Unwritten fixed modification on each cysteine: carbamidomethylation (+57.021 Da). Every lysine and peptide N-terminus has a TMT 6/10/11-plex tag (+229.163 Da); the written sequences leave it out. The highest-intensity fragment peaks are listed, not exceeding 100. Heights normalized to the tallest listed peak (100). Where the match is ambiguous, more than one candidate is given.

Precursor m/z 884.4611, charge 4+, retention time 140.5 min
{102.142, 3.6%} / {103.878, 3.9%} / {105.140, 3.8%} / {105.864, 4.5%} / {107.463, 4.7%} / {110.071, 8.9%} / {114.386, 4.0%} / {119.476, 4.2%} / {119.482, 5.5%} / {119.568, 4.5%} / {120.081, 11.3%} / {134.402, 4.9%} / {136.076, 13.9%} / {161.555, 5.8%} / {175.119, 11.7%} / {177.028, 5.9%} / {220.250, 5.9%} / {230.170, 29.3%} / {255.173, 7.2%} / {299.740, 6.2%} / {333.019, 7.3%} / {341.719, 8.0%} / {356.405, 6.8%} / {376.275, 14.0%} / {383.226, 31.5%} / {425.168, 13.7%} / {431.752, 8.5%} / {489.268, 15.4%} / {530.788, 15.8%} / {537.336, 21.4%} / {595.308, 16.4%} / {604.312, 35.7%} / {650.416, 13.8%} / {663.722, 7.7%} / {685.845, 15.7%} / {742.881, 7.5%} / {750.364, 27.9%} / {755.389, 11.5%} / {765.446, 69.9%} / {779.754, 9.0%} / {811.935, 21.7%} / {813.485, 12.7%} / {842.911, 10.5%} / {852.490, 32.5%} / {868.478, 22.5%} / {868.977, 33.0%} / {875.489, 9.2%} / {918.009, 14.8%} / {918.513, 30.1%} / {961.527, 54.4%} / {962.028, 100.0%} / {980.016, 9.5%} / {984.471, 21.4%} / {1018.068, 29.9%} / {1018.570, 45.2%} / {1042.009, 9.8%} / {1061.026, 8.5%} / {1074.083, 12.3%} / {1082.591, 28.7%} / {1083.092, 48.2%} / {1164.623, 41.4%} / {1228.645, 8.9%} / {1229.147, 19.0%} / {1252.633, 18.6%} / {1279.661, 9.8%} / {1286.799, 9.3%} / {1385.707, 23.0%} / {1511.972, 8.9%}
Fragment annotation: none made
Hits: unassigned
Neutral mass: 3533.815 Da

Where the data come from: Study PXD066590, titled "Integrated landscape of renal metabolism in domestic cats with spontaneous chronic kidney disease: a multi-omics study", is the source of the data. The sample was sourced from Felis catus. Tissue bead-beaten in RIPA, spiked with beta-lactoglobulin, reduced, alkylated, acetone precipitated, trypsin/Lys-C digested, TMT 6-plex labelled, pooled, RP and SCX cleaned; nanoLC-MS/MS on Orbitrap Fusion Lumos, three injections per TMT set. Conditions of this sample: material: kidney medulla. The peptides result from digestion with trypsin. The experiment used Orbitrap Fusion Lumos as its mass spectrometer.